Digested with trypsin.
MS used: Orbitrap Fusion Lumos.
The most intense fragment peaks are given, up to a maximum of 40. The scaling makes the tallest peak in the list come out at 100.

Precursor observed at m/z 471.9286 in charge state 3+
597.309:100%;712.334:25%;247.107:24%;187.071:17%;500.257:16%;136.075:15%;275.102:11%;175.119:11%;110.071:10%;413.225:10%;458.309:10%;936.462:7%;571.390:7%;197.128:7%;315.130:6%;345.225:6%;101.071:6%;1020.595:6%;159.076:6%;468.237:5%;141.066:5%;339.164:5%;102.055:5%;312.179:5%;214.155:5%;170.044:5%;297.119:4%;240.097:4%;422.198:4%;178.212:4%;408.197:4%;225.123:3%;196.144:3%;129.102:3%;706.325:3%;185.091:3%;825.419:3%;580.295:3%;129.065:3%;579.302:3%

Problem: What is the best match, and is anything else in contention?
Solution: AGQHPSQHLIGLR - 0.99

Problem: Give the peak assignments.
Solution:
mz,ion
101.07,a2
110.07,immonium H
129.07,b2
175.12,y1
240.10,b3-NH3
345.23,y3
422.20,b8(2+)
458.31,y4
571.39,y5
706.33,b7
1020.60,y9

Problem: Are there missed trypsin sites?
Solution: None were missed.

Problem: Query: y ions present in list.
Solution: y1, y3, y4, y5 and y9.